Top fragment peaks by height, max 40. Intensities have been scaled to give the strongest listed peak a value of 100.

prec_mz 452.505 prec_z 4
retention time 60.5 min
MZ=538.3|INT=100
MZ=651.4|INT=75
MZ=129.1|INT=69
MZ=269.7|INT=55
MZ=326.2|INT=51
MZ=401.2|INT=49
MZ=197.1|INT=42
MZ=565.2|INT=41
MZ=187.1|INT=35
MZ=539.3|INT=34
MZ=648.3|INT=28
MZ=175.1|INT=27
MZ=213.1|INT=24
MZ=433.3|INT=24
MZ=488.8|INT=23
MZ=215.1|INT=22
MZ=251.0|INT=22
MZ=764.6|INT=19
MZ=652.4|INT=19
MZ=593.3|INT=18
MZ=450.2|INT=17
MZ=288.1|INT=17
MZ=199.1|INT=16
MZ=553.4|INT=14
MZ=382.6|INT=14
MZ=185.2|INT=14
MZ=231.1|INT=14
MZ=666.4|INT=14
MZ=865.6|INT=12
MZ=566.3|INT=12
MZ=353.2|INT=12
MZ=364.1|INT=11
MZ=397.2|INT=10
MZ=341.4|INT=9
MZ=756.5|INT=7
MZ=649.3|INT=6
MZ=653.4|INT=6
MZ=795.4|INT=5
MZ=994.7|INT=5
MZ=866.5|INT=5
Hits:
1. EIKPDTEETIIHLLR 99%
Modifications: none
Calculated monoisotopic mass: 1805.9887 Da
Explained intensity: 66%
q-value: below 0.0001
Protein: Importin N-terminal domain-containing protein (XELAEV_18007012mg, A0A974I426)
Species: Xenopus laevis
Residues the ladder does not order: E1-E7
Fragment assignments: 175.1: y1 | 215.1: a2 | 269.7: y4(2+) | 288.1: y2 | 326.2: y5(2+) | 353.2: b3-H2O | 382.6: y6(2+) | 401.2: y3 | 433.3: y7(2+) | 450.2: b4-H2O | 488.8: y8-H2O(2+) | 538.3: y4 | 539.3: y4 iso1 | 553.4: y9-H2O(2+) | 565.2: b5-H2O | 651.4: y5 | 652.4: y5 iso1 | 666.4: b6-H2O | 764.6: y6 | 795.4: b7-H2O | 865.6: y7 | 866.5: y7 iso1 | 994.7: y8

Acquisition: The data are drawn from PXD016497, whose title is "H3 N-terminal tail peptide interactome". Source organism: Xenopus laevis. Experimental condition: material: egg extract; extract: biotinylated H3.3 N-terminal tail peptide pull-down, streptavidin beads. Proteins were cut into peptides with trypsin. Acquired on Orbitrap Fusion with HCD. Fragment masses are of low resolution, good to about 0.5 m/z.